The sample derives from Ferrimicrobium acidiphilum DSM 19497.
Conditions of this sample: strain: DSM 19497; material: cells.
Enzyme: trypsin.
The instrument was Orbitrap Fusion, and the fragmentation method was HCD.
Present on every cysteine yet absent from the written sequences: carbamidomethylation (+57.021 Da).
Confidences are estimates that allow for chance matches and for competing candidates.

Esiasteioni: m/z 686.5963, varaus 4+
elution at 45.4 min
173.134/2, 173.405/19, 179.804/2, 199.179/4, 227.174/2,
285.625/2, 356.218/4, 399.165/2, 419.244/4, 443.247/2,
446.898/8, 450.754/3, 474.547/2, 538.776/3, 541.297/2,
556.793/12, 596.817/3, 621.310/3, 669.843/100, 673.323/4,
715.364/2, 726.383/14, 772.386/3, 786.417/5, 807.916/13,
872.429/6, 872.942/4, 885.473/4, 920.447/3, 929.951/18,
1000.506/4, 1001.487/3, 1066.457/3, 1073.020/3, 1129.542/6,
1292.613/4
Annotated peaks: 419.244: y3 +RPF, 450.754: y7++, 556.793: y9++ +PD, 621.310: y10++ +E, 669.843: y11++ +P, 446.898: y11+++, 726.383: y12++ +I, 807.916: y13++ +Y, 872.429: y14++ +E, 929.951: y15++ +D, 227.174: b2 +II, 356.218: b3 +E, 715.364: b6 +LMD, 786.417: b7 +A, 885.473: b8 +V, 1000.506: b9 +D, 1129.542: b10 +E, 1292.613: b11 +Y, 199.179: a2
Proposed peptides:
  IIELMDAVDEYIPEPDRPLDRPF, probability 99%
Modified residues: none | Monoisotopic mass: 2742.3575 Da | Explained intensity: 78% | Backbone bonds with an ion: 13 of 22